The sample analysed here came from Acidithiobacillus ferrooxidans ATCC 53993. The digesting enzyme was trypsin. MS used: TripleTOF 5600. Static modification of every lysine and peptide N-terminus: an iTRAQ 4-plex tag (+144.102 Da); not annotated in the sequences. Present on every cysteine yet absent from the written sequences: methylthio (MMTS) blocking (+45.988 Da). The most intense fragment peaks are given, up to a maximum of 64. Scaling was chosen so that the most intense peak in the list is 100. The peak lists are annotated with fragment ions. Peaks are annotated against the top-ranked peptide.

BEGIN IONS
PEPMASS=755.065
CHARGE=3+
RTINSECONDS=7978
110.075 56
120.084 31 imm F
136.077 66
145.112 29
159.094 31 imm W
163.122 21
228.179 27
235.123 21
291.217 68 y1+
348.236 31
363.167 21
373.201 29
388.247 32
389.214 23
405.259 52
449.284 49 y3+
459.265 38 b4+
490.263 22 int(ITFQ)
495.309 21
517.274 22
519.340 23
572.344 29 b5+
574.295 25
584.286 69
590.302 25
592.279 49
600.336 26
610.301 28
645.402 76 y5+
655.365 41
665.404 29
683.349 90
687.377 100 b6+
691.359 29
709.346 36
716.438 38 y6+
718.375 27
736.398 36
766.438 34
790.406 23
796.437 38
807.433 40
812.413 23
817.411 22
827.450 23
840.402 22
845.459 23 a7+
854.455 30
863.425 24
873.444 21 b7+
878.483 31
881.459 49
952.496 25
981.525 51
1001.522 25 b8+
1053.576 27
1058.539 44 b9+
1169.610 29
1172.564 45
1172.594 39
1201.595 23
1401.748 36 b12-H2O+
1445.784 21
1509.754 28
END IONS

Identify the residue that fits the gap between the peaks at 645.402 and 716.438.
The observed gap, 71.036, agrees with the residue mass of alanine (A), 71.037.

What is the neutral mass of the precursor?
That works out to 2262.173 Da: (m/z − 1.00728) × 3.

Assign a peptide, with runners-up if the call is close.
VTGGLDWQGITFQAPVGTK
Posterior probability: 90%